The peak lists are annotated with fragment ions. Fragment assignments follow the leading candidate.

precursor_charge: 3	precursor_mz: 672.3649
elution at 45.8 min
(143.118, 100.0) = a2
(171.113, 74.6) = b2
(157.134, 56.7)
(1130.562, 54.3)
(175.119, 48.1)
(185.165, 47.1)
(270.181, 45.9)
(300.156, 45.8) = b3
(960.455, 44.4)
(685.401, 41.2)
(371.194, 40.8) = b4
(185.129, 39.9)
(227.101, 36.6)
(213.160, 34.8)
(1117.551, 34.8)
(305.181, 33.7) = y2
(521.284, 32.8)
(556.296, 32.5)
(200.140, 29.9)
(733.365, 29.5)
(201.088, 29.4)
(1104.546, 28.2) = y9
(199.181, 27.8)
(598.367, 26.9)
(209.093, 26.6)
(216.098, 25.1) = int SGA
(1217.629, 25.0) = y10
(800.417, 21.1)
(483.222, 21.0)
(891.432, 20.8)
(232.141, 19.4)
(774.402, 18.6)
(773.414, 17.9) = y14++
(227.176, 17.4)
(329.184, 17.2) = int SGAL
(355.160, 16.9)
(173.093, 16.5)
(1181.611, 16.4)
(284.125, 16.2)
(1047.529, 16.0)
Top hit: AVEAVSGALLEQAKDVETK[+57.0215] (less likely, 25%); AVEAVSGALLEQAK[+57.0215]DVETK (less likely, 5%); none of these (more likely than not, 70%)
These differ only in where the modification sits.
Measured neutral mass: 2014.073 Da

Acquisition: The sample material stems from Streptomyces peucetius subsp. caesius. Cleavage enzyme: trypsin. The measurements used Q Exactive HF as the mass spectrometer and HCD for fragmentation.